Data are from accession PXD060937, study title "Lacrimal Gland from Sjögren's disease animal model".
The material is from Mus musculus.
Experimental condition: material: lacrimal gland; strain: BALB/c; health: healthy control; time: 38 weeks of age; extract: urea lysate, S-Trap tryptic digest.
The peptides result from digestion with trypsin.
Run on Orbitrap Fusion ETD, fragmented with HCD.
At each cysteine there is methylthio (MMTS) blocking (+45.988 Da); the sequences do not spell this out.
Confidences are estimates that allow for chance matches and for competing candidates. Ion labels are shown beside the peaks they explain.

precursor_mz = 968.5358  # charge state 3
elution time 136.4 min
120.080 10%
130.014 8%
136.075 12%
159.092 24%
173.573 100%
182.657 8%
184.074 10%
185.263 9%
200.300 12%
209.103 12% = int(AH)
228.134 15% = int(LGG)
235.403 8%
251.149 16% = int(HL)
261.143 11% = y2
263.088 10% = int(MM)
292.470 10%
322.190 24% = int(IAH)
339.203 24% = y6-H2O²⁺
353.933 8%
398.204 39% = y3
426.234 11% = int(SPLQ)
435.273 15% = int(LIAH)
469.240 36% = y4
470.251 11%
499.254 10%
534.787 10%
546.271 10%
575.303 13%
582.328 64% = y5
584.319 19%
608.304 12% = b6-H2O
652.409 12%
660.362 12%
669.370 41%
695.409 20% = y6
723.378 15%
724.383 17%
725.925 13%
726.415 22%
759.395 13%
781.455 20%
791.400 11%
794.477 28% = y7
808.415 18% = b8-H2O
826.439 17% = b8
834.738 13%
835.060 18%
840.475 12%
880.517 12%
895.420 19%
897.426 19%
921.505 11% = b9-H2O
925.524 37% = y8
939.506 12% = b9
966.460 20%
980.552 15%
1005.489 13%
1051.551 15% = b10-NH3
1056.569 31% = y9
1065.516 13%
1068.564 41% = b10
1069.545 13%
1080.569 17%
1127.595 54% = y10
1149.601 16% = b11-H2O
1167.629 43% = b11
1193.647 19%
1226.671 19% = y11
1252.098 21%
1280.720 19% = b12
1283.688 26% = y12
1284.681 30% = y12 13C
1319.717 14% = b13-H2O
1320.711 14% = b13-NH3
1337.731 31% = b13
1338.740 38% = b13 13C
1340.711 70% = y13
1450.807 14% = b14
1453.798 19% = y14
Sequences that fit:
  EASPLQSLLEVLGLLGGVAMMVLIAHLE 99%
PTMs: none
Error: -1.9 ppm
Intensity explained: 57%
Backbone bonds with an ion: 19 of 27
From protein: Zinc transporter SLC39A7 (Slc39a7, Q31125)
Residues: 449-476
Organism: Mus musculus
Residues the ladder does not order: E1-L8, L27-E28